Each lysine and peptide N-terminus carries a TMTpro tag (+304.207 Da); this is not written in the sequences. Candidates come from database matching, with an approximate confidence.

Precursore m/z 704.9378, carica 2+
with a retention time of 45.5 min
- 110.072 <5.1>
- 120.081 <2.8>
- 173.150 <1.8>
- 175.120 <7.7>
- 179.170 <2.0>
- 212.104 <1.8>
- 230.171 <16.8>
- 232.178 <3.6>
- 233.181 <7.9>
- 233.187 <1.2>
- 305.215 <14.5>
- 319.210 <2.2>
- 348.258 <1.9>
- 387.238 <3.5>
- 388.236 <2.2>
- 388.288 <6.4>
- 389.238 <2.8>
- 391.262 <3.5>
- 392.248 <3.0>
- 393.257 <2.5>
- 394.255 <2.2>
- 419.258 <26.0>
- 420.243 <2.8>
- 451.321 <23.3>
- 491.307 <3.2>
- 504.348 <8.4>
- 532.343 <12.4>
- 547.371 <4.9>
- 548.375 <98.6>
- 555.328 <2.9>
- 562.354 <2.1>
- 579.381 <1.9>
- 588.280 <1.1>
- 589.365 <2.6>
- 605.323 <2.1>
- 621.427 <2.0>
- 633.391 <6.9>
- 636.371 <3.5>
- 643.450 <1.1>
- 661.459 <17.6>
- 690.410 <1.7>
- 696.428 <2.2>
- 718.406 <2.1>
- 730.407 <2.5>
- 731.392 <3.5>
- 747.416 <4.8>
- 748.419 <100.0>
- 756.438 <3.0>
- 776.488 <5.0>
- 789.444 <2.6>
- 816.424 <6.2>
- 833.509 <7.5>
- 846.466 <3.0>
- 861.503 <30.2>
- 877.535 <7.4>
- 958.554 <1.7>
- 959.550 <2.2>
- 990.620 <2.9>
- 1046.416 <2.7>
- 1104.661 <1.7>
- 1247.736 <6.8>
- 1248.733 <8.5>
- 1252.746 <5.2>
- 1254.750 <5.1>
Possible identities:
* NITDIPK, probability 0.99
Modified residues: only the fixed ones
Molecular formula: C51[13C]14H111N11[15N]4O18
Calculated mass: 1407.8583 Da
Backbone bonds with an ion: 6 of 6
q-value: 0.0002
Source protein: NADH dehydrogenase [ubiquinone] 1 alpha subcomplex assembly factor 4 (Ndufaf4, Q9D1H6)
Precursor neutral mass: 1407.861 Da
Residues whose order the peaks leave open: none
Peak annotations: 451.321 y1, 548.375 y2, 661.459 y3, 776.488 y4, 877.535 y5, 990.620 y6, 419.258 b1, 532.343 b2, 633.391 b3, 748.419 b4, 861.503 b5, 958.554 b6, 643.450 y3-H2O, 730.407 b4-H2O, 731.392 b4-NH3, 391.262 a1, 504.348 a2, 833.509 a5, 696.428 parent-NH3++, 305.215 cleaved tag

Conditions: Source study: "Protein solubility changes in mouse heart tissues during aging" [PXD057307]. organism=Mus musculus. Experimental condition: material: heart tissue; fraction: 40. For digestion, trypsin was used. Measured on Q Exactive HF (HCD).